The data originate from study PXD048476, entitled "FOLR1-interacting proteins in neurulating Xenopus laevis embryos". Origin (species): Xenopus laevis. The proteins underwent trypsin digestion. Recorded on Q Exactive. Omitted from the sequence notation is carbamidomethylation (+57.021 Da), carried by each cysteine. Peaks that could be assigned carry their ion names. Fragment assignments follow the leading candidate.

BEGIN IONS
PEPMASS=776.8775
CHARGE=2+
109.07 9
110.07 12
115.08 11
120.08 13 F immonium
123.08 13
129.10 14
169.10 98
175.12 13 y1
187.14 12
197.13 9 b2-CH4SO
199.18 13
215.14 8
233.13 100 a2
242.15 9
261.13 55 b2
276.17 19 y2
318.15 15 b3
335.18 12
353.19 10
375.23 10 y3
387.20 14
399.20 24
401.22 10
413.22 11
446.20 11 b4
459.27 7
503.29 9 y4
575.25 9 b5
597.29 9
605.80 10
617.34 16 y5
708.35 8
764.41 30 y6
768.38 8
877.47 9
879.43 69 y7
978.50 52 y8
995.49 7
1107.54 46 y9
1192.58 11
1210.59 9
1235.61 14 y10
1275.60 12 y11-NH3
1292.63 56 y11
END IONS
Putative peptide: M(+15.99)LGQEVN(+0.98)FNQVTR
Conf.: 0.99
Modifications: oxidation on M1 and deamidation on N7
Theoretical neutral mass: 1551.7351 Da
Backbone bonds with an ion: 11 of 12
Order not shown by the fragments: M1-L2